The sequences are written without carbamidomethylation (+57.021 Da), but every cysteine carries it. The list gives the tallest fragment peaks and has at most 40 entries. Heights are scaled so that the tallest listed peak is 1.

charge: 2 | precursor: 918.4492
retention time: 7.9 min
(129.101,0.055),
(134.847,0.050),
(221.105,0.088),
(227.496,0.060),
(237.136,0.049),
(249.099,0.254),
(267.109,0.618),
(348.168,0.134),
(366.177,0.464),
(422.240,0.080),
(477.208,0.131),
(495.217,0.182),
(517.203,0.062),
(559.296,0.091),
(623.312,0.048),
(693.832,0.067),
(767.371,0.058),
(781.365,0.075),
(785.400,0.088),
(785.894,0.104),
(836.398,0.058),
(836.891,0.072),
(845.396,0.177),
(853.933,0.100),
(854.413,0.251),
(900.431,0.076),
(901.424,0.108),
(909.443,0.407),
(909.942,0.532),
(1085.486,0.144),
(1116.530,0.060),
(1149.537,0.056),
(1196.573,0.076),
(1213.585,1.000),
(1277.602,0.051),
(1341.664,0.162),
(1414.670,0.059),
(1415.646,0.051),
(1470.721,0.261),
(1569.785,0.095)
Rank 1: not identified
Measured neutral mass: 1834.884 Da

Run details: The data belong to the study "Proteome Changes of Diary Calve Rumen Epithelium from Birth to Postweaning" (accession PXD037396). This one is from Bos taurus. Conditions of this sample: strain: Holstein; material: rumen epithelium. Peptides were generated by digestion with trypsin. Data were collected with HCD fragmentation on Q Exactive HF.